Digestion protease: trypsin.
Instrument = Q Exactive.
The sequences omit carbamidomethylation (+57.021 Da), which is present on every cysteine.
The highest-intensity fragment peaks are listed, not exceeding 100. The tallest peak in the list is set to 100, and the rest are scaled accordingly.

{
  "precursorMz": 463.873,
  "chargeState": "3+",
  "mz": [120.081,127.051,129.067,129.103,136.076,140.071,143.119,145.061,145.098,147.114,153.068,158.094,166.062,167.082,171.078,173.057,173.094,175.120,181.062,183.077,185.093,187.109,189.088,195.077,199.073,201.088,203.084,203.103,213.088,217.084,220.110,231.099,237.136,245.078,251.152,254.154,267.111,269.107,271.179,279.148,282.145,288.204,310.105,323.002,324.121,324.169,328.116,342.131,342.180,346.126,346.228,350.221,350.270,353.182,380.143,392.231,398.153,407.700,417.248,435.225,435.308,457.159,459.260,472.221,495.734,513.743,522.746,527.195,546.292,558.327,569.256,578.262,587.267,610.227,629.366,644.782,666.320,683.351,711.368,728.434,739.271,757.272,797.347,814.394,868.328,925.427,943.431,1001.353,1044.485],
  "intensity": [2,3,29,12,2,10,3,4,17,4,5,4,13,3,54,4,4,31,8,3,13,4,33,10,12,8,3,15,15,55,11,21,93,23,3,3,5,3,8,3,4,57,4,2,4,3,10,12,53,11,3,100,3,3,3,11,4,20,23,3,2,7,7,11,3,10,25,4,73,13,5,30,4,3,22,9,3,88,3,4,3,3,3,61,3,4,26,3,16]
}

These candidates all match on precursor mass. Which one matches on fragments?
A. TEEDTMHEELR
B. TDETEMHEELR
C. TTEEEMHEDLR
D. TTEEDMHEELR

Option B. Tally of matched b and y ions: 10 for A, 16 for B, 4 for C and 10 for D.

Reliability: 0.99
Identified fragments: y1 175.12 | y2 288.20 | y3 417.25 | y4 546.29 | y5 683.35 | y5++ 342.18 | y6 814.39 | y6++ 407.70 | y7 943.43 | y7++ 472.22 | y8 1044.49 | y8++ 522.75 | y9++ 587.27 | y10++ 644.78 | b2 217.08 | b3 346.13 | y1-NH3 158.09 | y2-NH3 271.18 | y5-NH3 666.32 | y7-H2O 925.43 | y8-H2O++ 513.74 | y9-H2O++ 578.26 | b2-H2O 199.07 | b3-H2O 328.12 | a2 189.09 | int ET-CO 203.10 | int ET-H2O 213.09 | int ET 231.10 | int DE 245.08 | int HE 267.11 | int MH 269.11 | int EMH-H2O 380.14 | int EMH 398.15 | int EMHE 527.20